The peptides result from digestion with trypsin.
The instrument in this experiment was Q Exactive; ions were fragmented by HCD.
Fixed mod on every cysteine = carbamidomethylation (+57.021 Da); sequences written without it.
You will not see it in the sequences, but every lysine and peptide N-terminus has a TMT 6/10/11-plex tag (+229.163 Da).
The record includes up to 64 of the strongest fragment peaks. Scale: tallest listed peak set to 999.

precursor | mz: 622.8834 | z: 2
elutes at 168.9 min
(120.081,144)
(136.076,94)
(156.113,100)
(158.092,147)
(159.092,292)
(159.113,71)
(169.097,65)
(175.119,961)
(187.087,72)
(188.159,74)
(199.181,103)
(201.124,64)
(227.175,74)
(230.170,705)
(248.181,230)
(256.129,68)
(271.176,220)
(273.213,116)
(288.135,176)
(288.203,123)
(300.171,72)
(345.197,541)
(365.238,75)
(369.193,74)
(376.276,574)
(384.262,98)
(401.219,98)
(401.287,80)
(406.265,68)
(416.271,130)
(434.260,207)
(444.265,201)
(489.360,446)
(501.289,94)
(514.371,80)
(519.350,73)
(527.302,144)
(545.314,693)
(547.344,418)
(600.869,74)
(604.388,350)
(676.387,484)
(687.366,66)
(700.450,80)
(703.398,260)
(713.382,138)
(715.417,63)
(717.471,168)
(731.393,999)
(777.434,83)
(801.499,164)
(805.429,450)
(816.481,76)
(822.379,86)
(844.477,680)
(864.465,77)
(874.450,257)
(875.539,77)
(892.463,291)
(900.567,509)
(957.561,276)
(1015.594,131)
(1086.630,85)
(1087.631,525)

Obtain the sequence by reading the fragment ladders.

A neutral mass of 1243.752 Da follows from the precursor at m/z 622.8834 with charge 2+.

The y-ion series, read from the C-terminus, with a start of 19.018 (water plus a proton):
y1 175.119: +156.101 = R
y2 288.203: +113.084 = L/I
y3 401.287: +113.084 = L/I
y4 514.371: +113.084 = L/I
y5 700.450: +186.079 = W
y6 801.499: +101.049 = T
y7 900.567: +99.068 = V
Step from the last y ion to MH+: 344.19 = D with the terminal +229.16

b series | from N-terminus | start H+ (1.007):
b1 345.197: +344.190 = D with the terminal +229.16
b2 444.265: +99.068 = V
b3 545.314: +101.049 = T
b4 731.393: +186.079 = W
b5 844.477: +113.084 = L/I
b6 957.561: +113.084 = L/I
Remainder from the last b ion to MH+ minus water: 269.19 = a gap, perhaps L/I + R

The match is DVTWILLR (calculated mass 1243.749 Da). The mass differences alone cannot distinguish L from I.

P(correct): 99%
Explained peaks: [(175.119, "y1"), (288.203, "y2"), (401.287, "y3"), (514.371, "y4"), (700.450, "y5"), (801.499, "y6"), (900.567, "y7"), (345.197, "b1"), (444.265, "b2"), (545.314, "b3"), (731.393, "b4"), (844.477, "b5"), (957.561, "b6"), (158.092, "y1-NH3"), (271.176, "y2-NH3"), (384.262, "y3-NH3"), (527.302, "b3-H2O"), (713.382, "b4-H2O"), (416.271, "a2"), (703.398, "a4"), (816.481, "a5"), (199.181, "internal IL-CO"), (201.124, "internal VT"), (227.175, "internal IL"), (288.135, "internal TW"), (300.171, "internal WI"), (401.219, "internal TWI"), (159.092, "immonium W"), (230.170, "tag ion")]